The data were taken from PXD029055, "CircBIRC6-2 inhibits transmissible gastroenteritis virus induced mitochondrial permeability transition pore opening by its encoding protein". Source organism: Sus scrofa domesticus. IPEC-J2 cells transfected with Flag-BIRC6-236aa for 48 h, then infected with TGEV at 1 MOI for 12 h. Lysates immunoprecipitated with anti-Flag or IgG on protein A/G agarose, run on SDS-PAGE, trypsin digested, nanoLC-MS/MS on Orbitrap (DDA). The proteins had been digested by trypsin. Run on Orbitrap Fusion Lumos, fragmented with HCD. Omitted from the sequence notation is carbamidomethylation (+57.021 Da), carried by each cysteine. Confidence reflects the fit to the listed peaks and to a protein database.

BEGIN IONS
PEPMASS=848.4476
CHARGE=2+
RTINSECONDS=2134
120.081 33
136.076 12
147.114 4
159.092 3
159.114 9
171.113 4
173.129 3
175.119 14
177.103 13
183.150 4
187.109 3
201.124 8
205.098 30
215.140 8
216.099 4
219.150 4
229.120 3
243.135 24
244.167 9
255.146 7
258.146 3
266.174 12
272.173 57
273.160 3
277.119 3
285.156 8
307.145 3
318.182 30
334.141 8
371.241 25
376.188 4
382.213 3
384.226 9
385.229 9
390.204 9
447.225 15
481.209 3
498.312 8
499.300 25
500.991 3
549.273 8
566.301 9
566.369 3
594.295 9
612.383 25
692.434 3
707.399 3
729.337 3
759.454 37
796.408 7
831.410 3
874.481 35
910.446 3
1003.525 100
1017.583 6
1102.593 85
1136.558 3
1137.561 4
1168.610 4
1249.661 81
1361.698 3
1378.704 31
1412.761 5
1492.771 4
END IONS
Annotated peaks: 175.119 y1, 272.173 y2, 371.241 y3, 499.300 y4, 612.383 y5, 759.454 y6, 874.481 y7, 1003.525 y8, 1102.593 y9, 1249.661 y10, 1378.704 y11, 205.098 b2, 318.182 b3, 447.225 b4, 594.295 b5, 255.146 y2-NH3, 177.103 a2, 566.301 a5, 201.124 int(VE-CO), 215.140 int(LE-CO), 229.120 int(VE), 243.135 int(LE), 277.119 int(EF), 376.188 int(EFV), 390.204 int(FLE), 120.081 imm. F
What it could be:
* GFLEFVEDFIQVPR, probability 0.99
Mods: none
Calculated monoisotopic mass: 1694.8668 Da
Backbone bonds with an ion: 12 of 13
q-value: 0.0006
Order not shown by the fragments: G1-F2